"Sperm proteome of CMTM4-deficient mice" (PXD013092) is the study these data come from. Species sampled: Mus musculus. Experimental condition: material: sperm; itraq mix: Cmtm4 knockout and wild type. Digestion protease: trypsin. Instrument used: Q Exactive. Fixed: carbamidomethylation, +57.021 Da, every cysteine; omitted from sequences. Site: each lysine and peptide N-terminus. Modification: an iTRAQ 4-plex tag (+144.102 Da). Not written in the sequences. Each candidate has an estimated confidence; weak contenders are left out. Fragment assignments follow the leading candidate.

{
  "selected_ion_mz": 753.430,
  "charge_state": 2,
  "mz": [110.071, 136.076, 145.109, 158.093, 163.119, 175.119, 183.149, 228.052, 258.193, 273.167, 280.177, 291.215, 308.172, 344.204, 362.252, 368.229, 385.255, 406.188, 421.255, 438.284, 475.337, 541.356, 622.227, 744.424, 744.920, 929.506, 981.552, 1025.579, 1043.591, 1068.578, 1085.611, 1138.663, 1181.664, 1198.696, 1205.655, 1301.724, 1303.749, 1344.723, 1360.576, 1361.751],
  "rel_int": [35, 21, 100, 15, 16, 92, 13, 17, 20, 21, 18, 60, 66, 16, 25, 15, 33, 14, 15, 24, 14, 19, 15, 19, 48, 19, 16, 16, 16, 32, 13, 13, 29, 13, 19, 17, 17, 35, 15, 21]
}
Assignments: 175.119: y1; 385.255: y3; 541.356: y4; 1085.611: y9; 1198.696: y10; 308.172: b1; 421.255: b2; 158.093: y1-NH3; 368.229: y3-NH3; 981.552: y8-NH3; 1068.578: y9-NH3; 1181.664: y10-NH3; 280.177: a1; 744.424: precursor-H2O^2; 744.920: precursor-NH3^2; 136.076: imm. Y; 145.109: cleaved tag
Possible peptides:
1. YISSQIERPIR | confident, 99%
Formula: C64[13C]3H112N19[15N]O19 | Monoisotopic mass: 1504.8484 Da | Bond coverage: 5 of 10 | Observed mass: 1504.845 Da | Order taken from the database: S3-E7, P9-I10